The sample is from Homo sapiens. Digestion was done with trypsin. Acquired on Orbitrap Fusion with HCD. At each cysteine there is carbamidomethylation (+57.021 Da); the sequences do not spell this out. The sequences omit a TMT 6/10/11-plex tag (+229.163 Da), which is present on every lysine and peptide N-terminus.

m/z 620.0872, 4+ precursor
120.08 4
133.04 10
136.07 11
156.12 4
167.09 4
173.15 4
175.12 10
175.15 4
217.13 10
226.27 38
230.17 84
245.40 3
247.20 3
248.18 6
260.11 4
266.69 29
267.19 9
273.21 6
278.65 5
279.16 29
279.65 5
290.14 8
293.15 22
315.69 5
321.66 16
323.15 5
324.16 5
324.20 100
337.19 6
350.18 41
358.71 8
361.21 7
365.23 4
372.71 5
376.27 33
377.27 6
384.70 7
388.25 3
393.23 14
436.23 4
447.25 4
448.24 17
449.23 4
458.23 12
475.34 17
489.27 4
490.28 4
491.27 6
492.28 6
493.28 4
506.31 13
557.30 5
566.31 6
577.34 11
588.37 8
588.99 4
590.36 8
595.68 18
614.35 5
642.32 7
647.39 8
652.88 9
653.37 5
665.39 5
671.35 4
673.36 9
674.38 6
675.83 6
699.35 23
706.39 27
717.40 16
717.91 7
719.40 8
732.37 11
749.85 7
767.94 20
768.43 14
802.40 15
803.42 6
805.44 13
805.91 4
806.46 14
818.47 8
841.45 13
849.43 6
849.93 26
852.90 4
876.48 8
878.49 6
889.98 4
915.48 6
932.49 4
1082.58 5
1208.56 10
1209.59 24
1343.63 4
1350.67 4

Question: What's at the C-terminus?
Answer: K, lysine.

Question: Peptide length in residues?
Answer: 16 residues in total.

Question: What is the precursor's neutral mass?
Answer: 2476.320 Da [(m/z − 1.00728) × 4].

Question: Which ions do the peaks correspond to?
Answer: 376.27 [y1]; 475.34 [y2]; 590.36 [y3]; 719.40 [y4]; 818.47 [y5]; 588.37 [y6 2+]; 652.88 [y7 2+]; 767.94 [y9 2+]; 706.39 [y15 3+]; 361.21 [b1]; 448.24 [b2]; 293.15 [b3 2+]; 642.32 [b4]; 321.66 [b4 2+]; 699.35 [b5]; 350.18 [b5 2+]; 557.30 [a3]; 717.40 [int. TEEK]; 120.08 [Imm-F]; 230.17 [intact tag]

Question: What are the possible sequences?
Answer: MSHGGPFTEEKVEDVK
Confidence: confident

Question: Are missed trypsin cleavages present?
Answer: Total missed: 1 (after K11).